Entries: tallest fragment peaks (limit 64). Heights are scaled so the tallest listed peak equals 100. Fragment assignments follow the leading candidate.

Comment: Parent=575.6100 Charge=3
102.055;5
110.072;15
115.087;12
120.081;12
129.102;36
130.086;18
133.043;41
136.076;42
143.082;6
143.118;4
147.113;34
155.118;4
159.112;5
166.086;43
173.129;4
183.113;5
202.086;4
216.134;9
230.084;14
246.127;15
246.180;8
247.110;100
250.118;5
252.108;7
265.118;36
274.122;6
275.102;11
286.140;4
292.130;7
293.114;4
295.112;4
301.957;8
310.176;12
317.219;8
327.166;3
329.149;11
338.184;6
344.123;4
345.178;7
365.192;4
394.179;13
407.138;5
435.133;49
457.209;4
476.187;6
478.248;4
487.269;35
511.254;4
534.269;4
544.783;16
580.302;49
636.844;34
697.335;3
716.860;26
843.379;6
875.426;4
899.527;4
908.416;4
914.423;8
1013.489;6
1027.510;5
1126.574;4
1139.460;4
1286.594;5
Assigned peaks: y1 +K = 147.11; y2 +V = 246.18; y3 +A = 317.22; y3++ = 159.11; y8++ = 487.27; y9++ +D = 544.78; y10++ +A = 580.30; y11++ +L = 636.84; y12++ +C[Carbamidomethyl] = 716.86; b2 +EY = 293.11; y1-H2O = 129.10; y1-NH3 = 130.09; b2-H2O = 275.10; b3-H2O = 435.13; a1 = 102.06; a2 = 265.12; internal C[Carbamidomethyl]L-CO = 246.13; internal C[Carbamidomethyl]L = 274.12; imm(C(cam)) = 133.04; imm(Y) = 136.08
Putative IDs:
#1 EYC[Carbamidomethyl]LADERLEEAVK - 0.99
Modifications: carbamidomethylation on C3
Elemental formula: C73H117N19O27S
Calculated mass: 1723.8087 Da
Residues whose order the peaks leave open: E1-Y2, E7-E11

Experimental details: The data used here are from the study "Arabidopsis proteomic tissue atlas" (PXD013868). Sample from Arabidopsis thaliana. Sample details: strain: Columbia-0; genotype: wild type. Digestion of the proteins employed trypsin. Instrument = Q Exactive HF; fragmentation = HCD.